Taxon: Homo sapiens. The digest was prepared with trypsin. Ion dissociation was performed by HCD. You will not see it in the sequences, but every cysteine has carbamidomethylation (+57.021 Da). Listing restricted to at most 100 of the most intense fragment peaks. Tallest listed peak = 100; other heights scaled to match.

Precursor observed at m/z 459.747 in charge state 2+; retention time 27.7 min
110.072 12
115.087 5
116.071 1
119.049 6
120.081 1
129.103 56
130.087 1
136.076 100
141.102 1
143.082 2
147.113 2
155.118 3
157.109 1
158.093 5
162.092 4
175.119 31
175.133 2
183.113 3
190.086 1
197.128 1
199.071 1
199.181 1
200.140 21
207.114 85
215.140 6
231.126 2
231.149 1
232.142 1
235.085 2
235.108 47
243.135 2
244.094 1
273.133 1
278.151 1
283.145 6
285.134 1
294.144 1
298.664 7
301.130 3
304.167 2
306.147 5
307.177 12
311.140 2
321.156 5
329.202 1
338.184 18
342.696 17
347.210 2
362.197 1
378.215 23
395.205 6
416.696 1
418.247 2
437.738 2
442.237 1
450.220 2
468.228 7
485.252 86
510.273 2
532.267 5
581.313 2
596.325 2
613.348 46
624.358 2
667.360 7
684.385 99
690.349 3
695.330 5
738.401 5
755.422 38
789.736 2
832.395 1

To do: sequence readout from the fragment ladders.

Converting the precursor at m/z 459.747 (2+) to neutral mass gives 917.479 Da.

Starting from water plus a proton (19.018), the y series reads from the C-terminus:
y1 175.119: +156.101 = R
y2 338.184: +163.065 = Y
y3 485.252: +147.068 = F
y4 613.348: +128.096 = K
y5 684.385: +71.037 = A
y6 755.422: +71.037 = A
Beyond the last y ion, up to the whole peptide (MH+): 163.06 = Y

Reading from the N-terminal end, the b series starts at a proton (1.007):
b2 235.108: +234.101 = a gap that could be A + Y, or F + S, or H + P
b3 306.147: +71.039 = A
b5 581.313: +275.166 = a gap that could be F + K
From the last b ion up to MH+ less water: 319.16 = a gap that could be R + Y

The match is the peptide YAAKFYR. Its calculated mass is 917.476 Da.

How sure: 0.99
Interpreted peaks: 175.119 [y1 +R]; 338.184 [y2 +Y]; 485.252 [y3 +F]; 613.348 [y4 +K]; 307.177 [y4++]; 684.385 [y5 +A]; 342.696 [y5++]; 755.422 [y6 +A]; 378.215 [y6++]; 235.108 [b2 +YA]; 306.147 [b3 +A]; 581.313 [b5 +KF]; 157.109 [y1-H2O]; 158.093 [y1-NH3]; 321.156 [y2-NH3]; 468.228 [y3-NH3]; 596.325 [y4-NH3]; 298.664 [y4-NH3++]; 667.360 [y5-NH3]; 738.401 [y6-NH3]; 207.114 [a2]; 278.151 [a3]; 115.087 [internal AA-CO]; 143.082 [internal AA]; 200.140 [internal AK]; 283.145 [internal FY-CO]; 311.140 [internal FY]; 347.210 [internal AKF]; 418.247 [internal AAKF]; 510.273 [internal AKFY]; 120.081 [Imm-F]; 136.076 [Imm-Y]